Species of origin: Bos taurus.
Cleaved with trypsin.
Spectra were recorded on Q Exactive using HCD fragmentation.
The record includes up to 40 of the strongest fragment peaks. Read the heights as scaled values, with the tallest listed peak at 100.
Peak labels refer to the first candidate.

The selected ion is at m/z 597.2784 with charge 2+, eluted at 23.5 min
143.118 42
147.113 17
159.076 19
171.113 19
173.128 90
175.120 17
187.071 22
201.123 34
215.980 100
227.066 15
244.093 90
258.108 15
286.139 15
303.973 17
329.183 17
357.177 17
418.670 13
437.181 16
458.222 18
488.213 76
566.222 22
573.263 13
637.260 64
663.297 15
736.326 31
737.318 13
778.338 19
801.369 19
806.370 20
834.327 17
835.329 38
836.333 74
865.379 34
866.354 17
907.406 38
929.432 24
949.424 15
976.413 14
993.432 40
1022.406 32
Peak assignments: 175.120 -> y1 +R, 437.181 -> y3 +M(+15.99)D, 566.222 -> y4 +E, 637.260 -> y5 +A, 736.326 -> y6 +V, 865.379 -> y7 +E, 993.432 -> y8 +Q, 201.123 -> b2 +TV, 329.183 -> b3 +Q, 458.222 -> b4 +E, 573.263 -> y5-CH4SO, 801.369 -> y7-CH4SO, 929.432 -> y8-CH4SO, 976.413 -> y8-NH3, 488.213 -> y8-H2O++, 173.128 -> a2, 357.177 -> VQE internal
Matches:
#1 TVQEVAEM(+15.99)DR	near certain, 99%
Modifications: oxidation on M8
Theoretical neutral mass: 1192.5394 Da
Backbone bonds with an ion: 7 of 9
Taxon: Bos taurus
Order taken from the database: T1-V2, M8-D9